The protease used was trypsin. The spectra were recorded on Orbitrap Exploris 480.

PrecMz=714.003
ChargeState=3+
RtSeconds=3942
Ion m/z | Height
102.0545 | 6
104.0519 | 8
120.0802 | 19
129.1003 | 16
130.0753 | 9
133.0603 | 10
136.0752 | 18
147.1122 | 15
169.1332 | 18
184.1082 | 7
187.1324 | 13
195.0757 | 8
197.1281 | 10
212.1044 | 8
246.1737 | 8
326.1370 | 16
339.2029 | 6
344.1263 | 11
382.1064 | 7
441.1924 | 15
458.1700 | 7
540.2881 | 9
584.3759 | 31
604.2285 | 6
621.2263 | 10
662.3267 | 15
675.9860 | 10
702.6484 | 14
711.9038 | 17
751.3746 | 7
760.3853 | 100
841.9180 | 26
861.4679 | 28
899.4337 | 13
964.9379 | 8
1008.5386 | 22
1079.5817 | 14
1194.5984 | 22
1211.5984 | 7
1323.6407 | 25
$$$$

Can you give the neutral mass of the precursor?
2138.987 Da, i.e. (m/z − 1.00728) × 3.

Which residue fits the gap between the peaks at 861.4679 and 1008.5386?
The gap is 147.0707, which matches phenylalanine (F), residue mass 147.0684.

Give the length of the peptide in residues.
It has 18 residues.

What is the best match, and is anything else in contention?
NPMDYPVEDAFC[Methylthio]KPQLVK [99%]

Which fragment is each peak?
102.0545 imm. E
104.0519 imm. M
120.0802 imm. F
136.0752 imm. Y
147.1122 y1
169.1332 int PV-28
184.1082 a2
195.0757 b2-17
197.1281 int PV
212.1044 b2
339.2029 int PQL
344.1263 int PMD
458.1700 b4
540.2881 y9^2
584.3759 y5
621.2263 b5
662.3267 y11^2
675.9860 y17^3
751.3746 y13-18^2
760.3853 y13^2
841.9180 y14^2
861.4679 y7
899.4337 y15^2
964.9379 y16^2
1008.5386 y8
1079.5817 y9
1194.5984 y10
1323.6407 y11